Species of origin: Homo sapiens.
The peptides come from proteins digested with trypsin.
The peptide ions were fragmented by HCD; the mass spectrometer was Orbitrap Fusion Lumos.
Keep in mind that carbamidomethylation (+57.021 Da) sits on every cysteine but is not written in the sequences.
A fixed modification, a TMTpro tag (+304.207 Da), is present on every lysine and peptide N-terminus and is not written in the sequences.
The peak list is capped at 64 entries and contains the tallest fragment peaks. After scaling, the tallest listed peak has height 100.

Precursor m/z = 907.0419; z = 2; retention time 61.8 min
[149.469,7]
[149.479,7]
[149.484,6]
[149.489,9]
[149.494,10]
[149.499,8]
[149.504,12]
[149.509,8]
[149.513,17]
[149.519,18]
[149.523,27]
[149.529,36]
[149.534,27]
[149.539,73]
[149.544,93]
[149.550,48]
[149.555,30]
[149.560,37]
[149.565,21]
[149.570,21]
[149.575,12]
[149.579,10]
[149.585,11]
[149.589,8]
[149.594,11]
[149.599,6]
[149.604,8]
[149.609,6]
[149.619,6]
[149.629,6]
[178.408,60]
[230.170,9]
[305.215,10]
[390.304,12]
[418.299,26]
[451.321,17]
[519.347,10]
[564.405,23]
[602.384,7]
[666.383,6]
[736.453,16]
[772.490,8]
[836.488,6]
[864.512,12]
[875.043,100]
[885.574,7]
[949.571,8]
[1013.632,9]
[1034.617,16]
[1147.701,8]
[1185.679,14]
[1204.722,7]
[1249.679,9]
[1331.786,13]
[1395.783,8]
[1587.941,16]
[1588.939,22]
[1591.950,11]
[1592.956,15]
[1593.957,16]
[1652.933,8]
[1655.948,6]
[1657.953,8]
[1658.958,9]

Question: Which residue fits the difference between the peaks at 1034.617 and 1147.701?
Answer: Gap 113.084: leucine or isoleucine (L/I), residue mass 113.084.

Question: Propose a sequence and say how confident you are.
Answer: ITM[Oxidation]LGIQGDLK (confidence 99%)

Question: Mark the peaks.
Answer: 305.215 is intact tag, 390.304 is a1, 418.299 is b1, 451.321 is y1, 519.347 is b2, 564.405 is y2, 602.384 is b3-CH4SO, 666.383 is b3, 736.453 is y4, 772.490 is b5-CH4SO, 836.488 is b5, 864.512 is y5, 875.043 is precursor-CH4SO++, 885.574 is b6-CH4SO, 949.571 is b6, 1013.632 is b7-CH4SO, 1034.617 is y7, 1147.701 is y8, 1185.679 is b9-CH4SO, 1249.679 is b9, 1331.786 is y10-CH4SO, 1395.783 is y10

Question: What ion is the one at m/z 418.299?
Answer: Peak at m/z 418.299, assigned b1: the first residue (I), charge 1+.

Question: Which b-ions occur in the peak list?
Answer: b1, b2, b3, b5, b6 and b9.

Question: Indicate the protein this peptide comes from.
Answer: Tissue alpha-L-fucosidase (FUCA1, P04066), residues 421 to 431.

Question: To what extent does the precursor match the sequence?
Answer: Taking 907.0411 as the calculated m/z, the error equals +0.9 ppm.